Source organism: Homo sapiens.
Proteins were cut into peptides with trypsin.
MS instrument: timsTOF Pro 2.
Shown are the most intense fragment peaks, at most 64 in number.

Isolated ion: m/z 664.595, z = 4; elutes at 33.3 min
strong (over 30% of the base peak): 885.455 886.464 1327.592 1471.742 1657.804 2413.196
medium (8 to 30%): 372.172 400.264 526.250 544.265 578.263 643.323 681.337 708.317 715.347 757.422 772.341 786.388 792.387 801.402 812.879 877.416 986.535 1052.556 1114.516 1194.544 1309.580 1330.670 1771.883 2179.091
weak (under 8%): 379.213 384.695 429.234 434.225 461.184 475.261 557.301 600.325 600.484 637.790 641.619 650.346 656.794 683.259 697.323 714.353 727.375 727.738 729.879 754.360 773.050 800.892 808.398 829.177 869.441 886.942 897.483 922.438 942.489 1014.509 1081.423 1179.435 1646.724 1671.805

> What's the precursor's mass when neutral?
Using (m/z − 1.00728) × 4, the mass is 2654.351 Da.

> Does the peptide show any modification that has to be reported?
The answer is no.

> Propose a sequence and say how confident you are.
IEPHHTAVLGEGDSVQVENKDPKR [confident]

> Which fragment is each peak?
internal PHH 372.172; y(6)^2 379.213; b(7)-H2O^2 384.695; y(3) 400.264; b(8)-H2O^2 434.225; y(9)^2 557.301; internal PHHTAV 643.323; y(11)^2 650.346; b(20)^3 714.353; b(6) 715.347; y(13)-H2O^2 727.375; y(6) 757.422; b(7) 786.388; y(14)-NH3^2 792.387; y(14)^2 800.892; y(7)-NH3 869.441; b(8) 885.455; y(7) 886.464; y(13) 1471.742; y(15) 1657.804; y(20) 2179.091; y(22) 2413.196

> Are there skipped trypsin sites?
The chain stayed uncut after K20 and K23, which makes 2.

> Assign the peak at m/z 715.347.
Peak m/z 715.347 -> b(6): the first 6 residues (IEPHHT), charge 1+.